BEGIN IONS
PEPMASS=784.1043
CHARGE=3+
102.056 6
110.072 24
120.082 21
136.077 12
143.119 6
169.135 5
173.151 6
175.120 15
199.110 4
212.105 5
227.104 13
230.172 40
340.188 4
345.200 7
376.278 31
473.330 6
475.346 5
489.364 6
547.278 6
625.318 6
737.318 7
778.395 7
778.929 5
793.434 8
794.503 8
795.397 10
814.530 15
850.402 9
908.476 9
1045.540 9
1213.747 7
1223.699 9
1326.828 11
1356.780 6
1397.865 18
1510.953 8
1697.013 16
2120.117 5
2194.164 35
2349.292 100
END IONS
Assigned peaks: {"tag ion": 230.172, "y1": 376.278, "immonium H": 110.072, "immonium F": 120.082, "b5": 795.397, "b6": 908.476, "b7": 1045.540, "b3": 547.278, "y2": 489.364, "b9^2": 625.318}
Proposed peptide: (tmt)-AMDTFIHFGIAAGTQALK(tmt) - 90%
PTMs: a TMT 6/10/11-plex tag on the N-terminus and a TMT 6/10/11-plex tag on K18
Elemental formula: C102[13C]8H174N24[15N]2O28S
Theoretical neutral mass: 2349.2921 Da
Error: -0.4 ppm
Share of listed intensity explained: 30%
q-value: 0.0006
Organism: Cupriavidus necator
Measured neutral mass: 2349.291 Da
Order not shown by the fragments: A1-D3, T4-F5, F8-G9, I10-A16

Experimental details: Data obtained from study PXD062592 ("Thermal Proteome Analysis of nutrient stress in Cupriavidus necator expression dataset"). The sample under study is from Cupriavidus necator H16. Sample details: strain: H16; material: cells. Peptides were produced with trypsin as the protease. The spectra were recorded on Q Exactive. The peak lists were processed by MaxQuant, which moves fragments of known charge to their 1+ m/z.